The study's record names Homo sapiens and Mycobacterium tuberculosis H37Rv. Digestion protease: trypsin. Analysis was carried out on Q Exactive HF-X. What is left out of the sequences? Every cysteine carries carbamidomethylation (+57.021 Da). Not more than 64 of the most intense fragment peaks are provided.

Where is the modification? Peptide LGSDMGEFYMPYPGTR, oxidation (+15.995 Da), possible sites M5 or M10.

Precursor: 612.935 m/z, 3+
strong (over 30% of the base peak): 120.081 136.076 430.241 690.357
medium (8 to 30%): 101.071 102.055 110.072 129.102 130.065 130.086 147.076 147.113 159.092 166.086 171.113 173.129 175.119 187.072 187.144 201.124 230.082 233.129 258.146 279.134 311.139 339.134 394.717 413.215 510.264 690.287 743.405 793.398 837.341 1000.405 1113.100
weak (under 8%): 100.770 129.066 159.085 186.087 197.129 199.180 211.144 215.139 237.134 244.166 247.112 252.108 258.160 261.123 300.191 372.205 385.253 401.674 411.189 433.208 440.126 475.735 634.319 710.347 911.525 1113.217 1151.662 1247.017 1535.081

Supporting ion data: b8 at 837.341 and b9 at 1000.405. Fit: M10, not M5. The site turns out to be M10: LGSDMGEFYM(ox)PYPGTR.

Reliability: 0.98
Matched peaks:
m/z 690.36: y6
m/z 136.08: imm Y
m/z 430.24: y4
m/z 120.08: imm F
m/z 102.06: imm E
m/z 175.12: y1
m/z 413.22: y4-NH3
m/z 171.11: b2
m/z 837.34: b8
m/z 1000.41: b9
m/z 258.15: b3
m/z 258.16: y2-H2O